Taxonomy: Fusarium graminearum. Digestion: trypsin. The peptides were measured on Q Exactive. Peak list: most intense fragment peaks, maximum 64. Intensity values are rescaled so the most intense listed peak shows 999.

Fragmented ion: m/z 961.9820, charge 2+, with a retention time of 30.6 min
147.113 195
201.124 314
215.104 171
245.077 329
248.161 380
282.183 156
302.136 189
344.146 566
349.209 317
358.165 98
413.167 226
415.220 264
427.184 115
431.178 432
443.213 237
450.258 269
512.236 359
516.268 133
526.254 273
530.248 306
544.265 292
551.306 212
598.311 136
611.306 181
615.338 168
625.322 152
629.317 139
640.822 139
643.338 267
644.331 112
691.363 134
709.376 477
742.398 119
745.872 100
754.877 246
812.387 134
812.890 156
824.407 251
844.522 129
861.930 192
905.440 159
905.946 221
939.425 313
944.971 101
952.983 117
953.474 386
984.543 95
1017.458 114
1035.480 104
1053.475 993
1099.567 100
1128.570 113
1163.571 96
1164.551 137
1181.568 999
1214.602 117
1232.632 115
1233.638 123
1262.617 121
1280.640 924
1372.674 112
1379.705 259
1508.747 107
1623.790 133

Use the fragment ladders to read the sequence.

Converting the precursor at m/z 961.9820 (2+) to neutral mass gives 1921.949 Da.

y series from the C-terminal end, starting value H2O + H+ (19.018):
y1 147.113: +128.095 = K
y2 248.161: +101.048 = T
y3 349.209: +101.048 = T
y4 450.258: +101.049 = T
y5 551.306: +101.048 = T
y7 709.376: +158.070 = a gap consistent with A + S, or G + T
y8 824.407: +115.031 = D
y9 939.425: +115.018 = D
y10 1053.475: +114.050 = N
y11 1181.568: +128.093 = K
y12 1280.640: +99.072 = V
y13 1379.705: +99.065 = V
y14 1508.747: +129.042 = E
y15 1623.790: +115.043 = D
Delta mass, final y ion to intact peptide (MH+): 299.17 = a gap consistent with L/I + W

Reading the b ions from the N-terminus, with a proton (1.007) as the start:
b2 201.124: +200.117 = a gap consistent with L/I + S, or T + V
b4 415.220: +214.096 = a gap consistent with D + V
b5 544.265: +129.045 = E
b6 643.338: +99.073 = V
b7 742.398: +99.060 = V
b9 984.543: +242.145 = a gap consistent with E + L/I, or K + N
b10 1099.567: +115.024 = D
b11 1214.602: +115.035 = D
b13 1372.674: +158.072 = a gap consistent with A + S, or G + T

The complement of y 1623.790 lies 99.05 from b 201.124: V

Sequence with mass gaps: {200.117}VDEVVKNDD{158.072}TTTTK.

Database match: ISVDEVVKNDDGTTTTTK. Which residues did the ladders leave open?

200.117: IS, 200.116 by calculation
158.072: GT, 158.069 by calculation
Peptide mass: 1921.948 Da (calculated).

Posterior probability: 0.99
Peaks accounted for: 1181.568 y11, 1053.475 y10, 1280.640 y12, 344.146 internal VDE, 709.376 y7, 431.178 internal SVDE, 953.474 precursor-NH3²⁺, 248.161 y2, 245.077 internal DE, 349.209 y3, 201.124 b2, 939.425 y9, 544.265 b5, 526.254 b5-H2O, 450.258 y4, 643.338 b6, 415.220 b4, 1379.705 y13, 824.407 y8, 754.877 y14²⁺, 443.213 internal VDEV, 905.946 y17²⁺ 13C, 551.306 y5, 147.113 y1, 861.930 y16²⁺, 302.136 internal SVD, 215.104 internal VD, 615.338 a6, 905.440 y17²⁺, 812.890 y15²⁺ 13C, 282.183 b3-H2O, 625.322 b6-H2O, 640.822 y12²⁺, 1164.551 y11-NH3, 812.387 y15²⁺, 691.363 y7-H2O, 516.268 a5, 1623.790 y15, 1262.617 y12-H2O, 742.398 b7, 1214.602 b11, 952.983 precursor-H2O²⁺, 1372.674 b13, 1508.747 y14, 745.872 y14-H2O²⁺, 1099.567 b10, 1163.571 y11-H2O, 984.543 b9